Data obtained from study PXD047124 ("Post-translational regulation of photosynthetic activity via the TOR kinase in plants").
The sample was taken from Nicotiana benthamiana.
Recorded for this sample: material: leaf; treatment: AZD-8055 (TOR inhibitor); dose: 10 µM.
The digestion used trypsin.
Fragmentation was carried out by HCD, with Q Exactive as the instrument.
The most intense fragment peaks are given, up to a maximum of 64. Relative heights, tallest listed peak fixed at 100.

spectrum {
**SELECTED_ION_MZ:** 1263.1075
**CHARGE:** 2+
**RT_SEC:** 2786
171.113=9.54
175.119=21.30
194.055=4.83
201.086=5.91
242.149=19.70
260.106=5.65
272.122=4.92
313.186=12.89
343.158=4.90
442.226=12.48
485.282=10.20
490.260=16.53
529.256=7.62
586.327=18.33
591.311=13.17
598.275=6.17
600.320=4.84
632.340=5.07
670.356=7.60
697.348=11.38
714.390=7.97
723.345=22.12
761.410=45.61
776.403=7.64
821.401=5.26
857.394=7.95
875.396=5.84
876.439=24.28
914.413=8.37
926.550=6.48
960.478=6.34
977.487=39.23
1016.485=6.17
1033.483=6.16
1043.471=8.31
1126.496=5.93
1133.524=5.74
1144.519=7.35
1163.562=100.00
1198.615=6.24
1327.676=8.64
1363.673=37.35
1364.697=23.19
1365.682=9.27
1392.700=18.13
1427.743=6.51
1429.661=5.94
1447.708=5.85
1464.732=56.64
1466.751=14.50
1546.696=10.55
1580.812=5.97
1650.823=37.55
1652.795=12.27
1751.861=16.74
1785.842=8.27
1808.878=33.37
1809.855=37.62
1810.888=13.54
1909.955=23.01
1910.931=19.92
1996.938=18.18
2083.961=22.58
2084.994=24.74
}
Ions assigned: 171.11 b2, 175.12 y1, 201.09 AE internal, 242.15 b3, 272.12 AAE internal, 313.19 b4, 442.23 b5, 490.26 y4, 529.26 b6, 591.31 y5, 598.28 b7-H2O, 761.41 y7, 857.39 b10-H2O, 875.40 b10, 876.44 y8, 960.48 y9-NH3, 977.49 y9, 1033.48 y19-H2O 2+, 1043.47 b11-H2O, 1133.52 y21-H2O 2+, 1144.52 b12-H2O, 1163.56 y10, 1363.67 y12, 1447.71 y13-NH3, 1464.73 y13, 1650.82 y14, 1751.86 y15, 1808.88 y16, 1909.96 y17, 1996.94 y18, 2083.96 y19
Potential peptides: {"AVAAESSTGTWTTVWTDGLTSLDR": 0.99}
Elemental formula: C109H169N29O40; Mass error: -3.1 ppm; Bonds covered: 18 of 23; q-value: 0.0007; Precursor neutral mass: 2524.200 Da; Specificity: one end was not made by the enzyme